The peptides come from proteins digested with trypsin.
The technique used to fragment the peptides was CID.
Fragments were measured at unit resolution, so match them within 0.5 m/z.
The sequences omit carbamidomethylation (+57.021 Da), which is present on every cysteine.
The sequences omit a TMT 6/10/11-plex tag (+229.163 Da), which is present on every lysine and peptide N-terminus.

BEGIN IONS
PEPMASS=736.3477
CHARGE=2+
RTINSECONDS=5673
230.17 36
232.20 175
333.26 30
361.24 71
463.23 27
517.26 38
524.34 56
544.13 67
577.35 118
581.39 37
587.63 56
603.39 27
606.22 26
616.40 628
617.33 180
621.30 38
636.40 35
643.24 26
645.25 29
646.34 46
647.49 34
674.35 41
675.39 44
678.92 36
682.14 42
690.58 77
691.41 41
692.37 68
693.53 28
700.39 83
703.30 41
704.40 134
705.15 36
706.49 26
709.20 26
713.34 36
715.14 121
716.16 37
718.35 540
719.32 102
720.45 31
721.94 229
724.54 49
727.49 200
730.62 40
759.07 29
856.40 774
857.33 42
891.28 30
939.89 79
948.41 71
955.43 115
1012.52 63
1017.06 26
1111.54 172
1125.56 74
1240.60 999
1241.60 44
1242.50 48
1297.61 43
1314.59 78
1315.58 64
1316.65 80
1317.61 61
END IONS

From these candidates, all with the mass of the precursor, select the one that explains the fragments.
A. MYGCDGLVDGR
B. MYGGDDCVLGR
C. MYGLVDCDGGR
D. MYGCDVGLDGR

Answer: D

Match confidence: 99%
Interpreted peaks:
m/z 232.20: y2 +GR
m/z 517.26: y5 +GLD
m/z 616.40: y6 +V
m/z 948.41: y9 +GCD
m/z 1111.54: y10 +Y
m/z 361.24: b1 +M
m/z 524.34: b2 +Y
m/z 581.39: b3 +G
m/z 856.40: b5 +CD
m/z 955.43: b6 +V
m/z 1012.52: b7 +G
m/z 1125.56: b8 +L
m/z 1240.60: b9 +D
m/z 1297.61: b10 +G
m/z 333.26: a1
m/z 727.49: prec-18^2+
m/z 617.33: y6 isotope
m/z 857.33: b5 isotope
m/z 1241.60: b9 isotope